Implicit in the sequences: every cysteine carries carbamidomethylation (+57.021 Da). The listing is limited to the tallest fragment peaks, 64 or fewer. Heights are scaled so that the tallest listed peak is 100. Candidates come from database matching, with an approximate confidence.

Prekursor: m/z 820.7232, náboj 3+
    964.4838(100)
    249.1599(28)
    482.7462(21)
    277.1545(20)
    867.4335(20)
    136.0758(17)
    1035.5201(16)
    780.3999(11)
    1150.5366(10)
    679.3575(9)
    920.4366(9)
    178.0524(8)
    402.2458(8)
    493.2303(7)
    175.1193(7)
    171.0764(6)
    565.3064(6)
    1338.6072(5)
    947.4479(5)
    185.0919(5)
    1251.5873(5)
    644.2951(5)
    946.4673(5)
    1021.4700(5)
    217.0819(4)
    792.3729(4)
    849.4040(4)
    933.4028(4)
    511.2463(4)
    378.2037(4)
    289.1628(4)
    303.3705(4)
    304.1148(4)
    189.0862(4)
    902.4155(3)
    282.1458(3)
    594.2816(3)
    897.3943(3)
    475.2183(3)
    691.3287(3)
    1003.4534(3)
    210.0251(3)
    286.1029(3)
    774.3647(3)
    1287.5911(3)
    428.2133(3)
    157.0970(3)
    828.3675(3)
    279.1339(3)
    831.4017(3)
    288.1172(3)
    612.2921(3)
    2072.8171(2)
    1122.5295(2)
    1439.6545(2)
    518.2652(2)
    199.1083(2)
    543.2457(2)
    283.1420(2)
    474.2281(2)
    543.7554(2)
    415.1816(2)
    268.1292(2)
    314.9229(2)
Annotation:
175.1193 y_1+
289.1628 y_2+
402.2458 y_3+
565.3064 y_4+
679.3575 y_5+
780.3999 y_6+
867.4335 y_7+
964.4838 y_8+
482.7462 y_8++
1035.5201 y_9+
518.2652 y_9++
1150.5366 y_10+
1251.5873 y_11+
1338.6072 y_12+
1439.6545 y_13+
277.1545 b_2+
378.2037 b_3+
493.2303 b_4+
691.3287 b_6+
792.3729 b_7+
849.4040 b_8+
920.4366 b_9+
1021.4700 b_10+
1122.5295 b_11+
946.4673 y_8-H2O+
947.4479 y_8-NH3+
474.2281 y_8-NH3++
475.2183 b_4-H2O+
774.3647 b_7-H2O+
831.4017 b_8-H2O+
902.4155 b_9-H2O+
249.1599 a_2+
157.0970 internal-PS-CO
171.0764 internal-TS-H2O
185.0919 internal-PS
189.0862 internal-TS
199.1083 internal-PT
217.0819 internal-TD
286.1029 internal-STD-H2O
288.1172 internal-TDA
304.1148 internal-STD
415.1816 internal-TDPT
428.2133 internal-PTTGA
136.0758 imm(Y)
Interpretation: IYTDPTTGATTSTDAPSTNYLNR (0.99)
PTMs: none; Molecular formula: C104H162N28O41; Theoretical neutral mass: 2459.1452 Da; Mass error: +1.0 ppm; Explained intensity: 86%; Neutral mass: 2459.148 Da; Order not fixed by the main ion series: I1-Y2, P5-T6

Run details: Proteins were digested with trypsin. The instrument in this experiment was Q Exactive; ions were fragmented by HCD.